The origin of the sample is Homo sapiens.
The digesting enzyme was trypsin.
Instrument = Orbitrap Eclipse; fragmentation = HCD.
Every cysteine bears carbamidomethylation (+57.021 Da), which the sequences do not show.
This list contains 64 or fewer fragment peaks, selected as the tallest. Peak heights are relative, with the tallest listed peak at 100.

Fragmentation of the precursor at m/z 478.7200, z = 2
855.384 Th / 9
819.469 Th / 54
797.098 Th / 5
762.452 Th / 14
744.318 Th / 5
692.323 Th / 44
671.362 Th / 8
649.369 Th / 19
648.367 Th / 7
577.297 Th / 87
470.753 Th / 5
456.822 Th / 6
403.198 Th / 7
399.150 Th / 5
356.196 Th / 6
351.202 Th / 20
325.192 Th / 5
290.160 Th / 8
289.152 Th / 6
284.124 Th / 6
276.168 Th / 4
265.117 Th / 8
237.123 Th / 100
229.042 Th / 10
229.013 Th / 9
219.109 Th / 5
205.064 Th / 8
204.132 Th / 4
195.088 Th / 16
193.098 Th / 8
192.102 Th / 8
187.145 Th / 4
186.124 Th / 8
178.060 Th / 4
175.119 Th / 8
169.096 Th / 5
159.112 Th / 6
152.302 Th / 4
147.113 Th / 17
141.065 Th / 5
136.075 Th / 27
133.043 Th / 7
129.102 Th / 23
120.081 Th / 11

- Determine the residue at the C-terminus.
  K (lysine).

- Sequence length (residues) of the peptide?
  The peptide is 8 residues long.

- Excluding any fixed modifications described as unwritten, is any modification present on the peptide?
  No, there is none to report.

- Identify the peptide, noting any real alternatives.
  TYDPEGFK (confidence 0.99)

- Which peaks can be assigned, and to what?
  120.081 [F immonium], 129.102 [y1-H2O], 136.075 [Y immonium], 147.113 [y1], 237.123 [a2], 265.117 [b2], 276.168 [y2-H2O], 284.124 [int PEG], 289.152 [y5²⁺], 351.202 [y3], 399.150 [int DPEG], 577.297 [y5], 692.323 [y6], 855.384 [y7]